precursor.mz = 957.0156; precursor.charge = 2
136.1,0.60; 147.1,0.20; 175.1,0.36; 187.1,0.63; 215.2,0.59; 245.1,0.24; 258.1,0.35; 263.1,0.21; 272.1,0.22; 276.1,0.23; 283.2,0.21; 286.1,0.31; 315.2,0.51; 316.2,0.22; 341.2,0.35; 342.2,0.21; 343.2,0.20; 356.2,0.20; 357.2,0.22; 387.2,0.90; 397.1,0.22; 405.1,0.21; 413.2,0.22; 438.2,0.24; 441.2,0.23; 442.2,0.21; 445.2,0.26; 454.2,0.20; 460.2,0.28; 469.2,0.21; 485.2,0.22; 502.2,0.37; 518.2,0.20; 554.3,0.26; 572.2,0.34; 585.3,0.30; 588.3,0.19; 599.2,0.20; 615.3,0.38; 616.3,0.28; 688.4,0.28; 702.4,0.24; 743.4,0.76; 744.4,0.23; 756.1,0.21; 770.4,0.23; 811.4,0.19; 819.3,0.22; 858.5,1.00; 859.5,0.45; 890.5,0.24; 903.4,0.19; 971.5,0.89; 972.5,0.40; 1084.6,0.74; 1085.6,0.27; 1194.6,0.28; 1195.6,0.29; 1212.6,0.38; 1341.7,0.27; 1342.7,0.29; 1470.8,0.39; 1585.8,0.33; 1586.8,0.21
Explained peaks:
ion	m/z
y1	175.1
a2	187.1
b2	215.2
y3	387.2
y4-NH3	485.2
y4	502.2
b5-H2O	554.3
b5	572.2
y5	615.3
y6	743.4
y6 M+1	744.4
b7-H2O	811.4
y7	858.5
y7 M+1	859.5
y8	971.5
y8 M+1	972.5
y9	1084.6
y9 M+1	1085.6
y10-H2O	1194.6
y10-NH3	1195.6
y10	1212.6
y11	1341.7
y12	1470.8
y13	1585.8
y13 M+1	1586.8
Plausible peptides:
  TLIDEEQLLDQLDIVR, 0.99
Chemical formula: C83H141N21O30
Monoisotopic mass: 1912.0153 Da
Error: +0.7 ppm
Share of listed intensity explained: 53%
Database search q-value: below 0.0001
Protein's organism: Trichodesmium erythraeum
Neutral mass: 1912.017 Da

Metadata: The sample comes from Trichodesmium erythraeum IMS101. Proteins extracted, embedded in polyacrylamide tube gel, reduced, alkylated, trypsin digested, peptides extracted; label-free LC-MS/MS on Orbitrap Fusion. Conditions of this sample: strain: IMS101. Digestion of the proteins employed trypsin. MS used: Orbitrap Fusion. Fragments were measured at unit resolution, so match them within 0.5 m/z.